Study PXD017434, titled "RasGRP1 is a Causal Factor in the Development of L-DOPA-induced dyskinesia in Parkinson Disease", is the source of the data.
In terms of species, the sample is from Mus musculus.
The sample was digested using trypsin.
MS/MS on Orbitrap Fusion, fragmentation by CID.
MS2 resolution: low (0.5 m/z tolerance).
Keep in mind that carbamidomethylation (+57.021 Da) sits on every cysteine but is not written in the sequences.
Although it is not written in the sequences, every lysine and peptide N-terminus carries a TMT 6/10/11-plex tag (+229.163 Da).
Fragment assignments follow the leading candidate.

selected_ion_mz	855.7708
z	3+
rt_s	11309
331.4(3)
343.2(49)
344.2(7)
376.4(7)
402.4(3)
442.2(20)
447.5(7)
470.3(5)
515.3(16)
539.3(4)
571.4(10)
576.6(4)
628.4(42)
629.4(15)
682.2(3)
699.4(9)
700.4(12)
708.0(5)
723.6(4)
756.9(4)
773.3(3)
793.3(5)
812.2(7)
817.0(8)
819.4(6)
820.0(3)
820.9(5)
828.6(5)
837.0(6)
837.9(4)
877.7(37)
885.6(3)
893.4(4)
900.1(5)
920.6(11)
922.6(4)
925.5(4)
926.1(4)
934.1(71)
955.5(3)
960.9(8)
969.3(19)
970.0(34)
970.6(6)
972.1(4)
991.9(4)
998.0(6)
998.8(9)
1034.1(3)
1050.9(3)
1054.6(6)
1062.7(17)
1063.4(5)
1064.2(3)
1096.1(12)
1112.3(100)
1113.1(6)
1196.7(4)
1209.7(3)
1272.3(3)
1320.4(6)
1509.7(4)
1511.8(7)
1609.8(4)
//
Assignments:
343.2,y3+
442.2,y4+
571.4,y5+
628.4,y6+
699.4,y7+
925.5,y9+
1054.6,y10+
331.4,b1+
402.4,b2+
515.3,b3+
793.3,b5+
1511.8,b13+
820.9,b14++
877.7,b15++
934.1,b16++
970.0,b17++
998.0,b18++
1062.7,b19++
1112.3,b20++
828.6,b15-H3PO4++
920.6,b17-H3PO4++
629.4,y6+ M+1
Possible identities:
- TALPT[Phospho]SGSSTGELELLAGEVPAR (0.25)
- TALPTSGSS[Phospho]TGELELLAGEVPAR (0.20)
- TALPTS[Phospho]GSSTGELELLAGEVPAR (0.20)
- TALPTSGS[Phospho]STGELELLAGEVPAR (0.20)
Source protein: Epsin-1 (Epn1, Q80VP1); Species: Mus musculus; Observed mass: 2564.291 Da